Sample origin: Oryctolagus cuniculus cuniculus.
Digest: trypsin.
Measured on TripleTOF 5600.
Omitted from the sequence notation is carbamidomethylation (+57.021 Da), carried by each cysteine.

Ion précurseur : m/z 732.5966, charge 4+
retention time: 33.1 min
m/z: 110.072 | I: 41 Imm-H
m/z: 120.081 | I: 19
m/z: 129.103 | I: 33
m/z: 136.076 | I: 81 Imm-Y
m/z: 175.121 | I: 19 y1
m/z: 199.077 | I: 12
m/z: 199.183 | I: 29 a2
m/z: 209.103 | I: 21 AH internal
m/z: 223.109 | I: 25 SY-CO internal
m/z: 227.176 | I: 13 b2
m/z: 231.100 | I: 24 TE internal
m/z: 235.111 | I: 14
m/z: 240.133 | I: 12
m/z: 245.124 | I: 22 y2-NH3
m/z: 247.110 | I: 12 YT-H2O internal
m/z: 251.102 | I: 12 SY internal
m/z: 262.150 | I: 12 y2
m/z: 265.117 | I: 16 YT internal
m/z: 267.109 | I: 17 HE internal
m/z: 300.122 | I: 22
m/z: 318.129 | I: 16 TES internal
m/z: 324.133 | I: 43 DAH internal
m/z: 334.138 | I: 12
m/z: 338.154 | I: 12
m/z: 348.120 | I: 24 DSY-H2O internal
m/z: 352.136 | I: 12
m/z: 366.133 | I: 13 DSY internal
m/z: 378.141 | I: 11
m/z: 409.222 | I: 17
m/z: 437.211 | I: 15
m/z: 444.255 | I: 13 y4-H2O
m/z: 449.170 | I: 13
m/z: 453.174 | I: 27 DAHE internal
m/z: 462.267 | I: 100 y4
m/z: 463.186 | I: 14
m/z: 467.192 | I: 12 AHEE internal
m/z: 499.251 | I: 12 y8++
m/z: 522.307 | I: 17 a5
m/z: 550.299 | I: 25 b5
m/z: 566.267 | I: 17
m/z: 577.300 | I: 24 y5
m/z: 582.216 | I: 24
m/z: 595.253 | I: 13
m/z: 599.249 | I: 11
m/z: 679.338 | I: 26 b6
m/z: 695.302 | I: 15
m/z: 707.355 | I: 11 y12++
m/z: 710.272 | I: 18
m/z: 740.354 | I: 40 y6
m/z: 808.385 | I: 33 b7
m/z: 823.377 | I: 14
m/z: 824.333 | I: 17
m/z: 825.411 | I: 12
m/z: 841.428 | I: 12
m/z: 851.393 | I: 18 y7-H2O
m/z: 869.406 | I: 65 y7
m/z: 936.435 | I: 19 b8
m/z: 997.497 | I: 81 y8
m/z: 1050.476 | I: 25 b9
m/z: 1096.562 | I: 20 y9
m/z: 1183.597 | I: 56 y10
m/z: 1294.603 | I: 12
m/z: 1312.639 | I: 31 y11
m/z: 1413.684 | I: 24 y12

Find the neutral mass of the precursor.
In daltons, 2926.357, from (m/z − 1.00728) × 4.

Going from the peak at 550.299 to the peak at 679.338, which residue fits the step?
Observed 129.039, residue mass 129.043, matched to glutamate (E).

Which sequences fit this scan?
LLDAHEEQNVDSYTESVKEYDSISR - secure, 99%